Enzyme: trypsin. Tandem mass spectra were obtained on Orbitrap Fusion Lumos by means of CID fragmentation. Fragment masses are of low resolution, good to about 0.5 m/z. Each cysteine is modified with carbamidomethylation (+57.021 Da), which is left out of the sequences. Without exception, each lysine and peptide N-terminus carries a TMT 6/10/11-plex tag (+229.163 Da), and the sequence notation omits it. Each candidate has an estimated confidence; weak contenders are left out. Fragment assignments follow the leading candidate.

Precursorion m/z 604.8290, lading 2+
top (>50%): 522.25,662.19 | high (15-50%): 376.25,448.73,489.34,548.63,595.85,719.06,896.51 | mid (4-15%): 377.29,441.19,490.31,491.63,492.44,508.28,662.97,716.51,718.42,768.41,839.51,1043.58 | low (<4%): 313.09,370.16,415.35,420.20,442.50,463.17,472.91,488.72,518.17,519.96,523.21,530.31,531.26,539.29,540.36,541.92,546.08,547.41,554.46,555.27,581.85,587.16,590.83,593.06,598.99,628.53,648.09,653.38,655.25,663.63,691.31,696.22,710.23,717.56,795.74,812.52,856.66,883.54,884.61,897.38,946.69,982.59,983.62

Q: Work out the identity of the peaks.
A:
- y(2), 313.09
- y(3), 370.16
- y(4), 441.19
- p-H2O(2+), 595.85
- b(4), 768.41
- b(5), 839.51
- b(6), 896.51
- b(6) iso1, 897.38
- b(7), 1043.58

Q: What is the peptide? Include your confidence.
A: VYYIAGFF
Probability: 99%
Other candidates: none found

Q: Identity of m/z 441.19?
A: At m/z 441.19: y(4), corresponding to the last 4 residues (AGFF), charge 1+.

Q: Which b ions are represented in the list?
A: b4, b5, b6 and b7.

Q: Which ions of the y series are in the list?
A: y2, y3 and y4.

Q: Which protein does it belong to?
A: Adenosine kinase (Adk, Q64640), residues 180 to 187.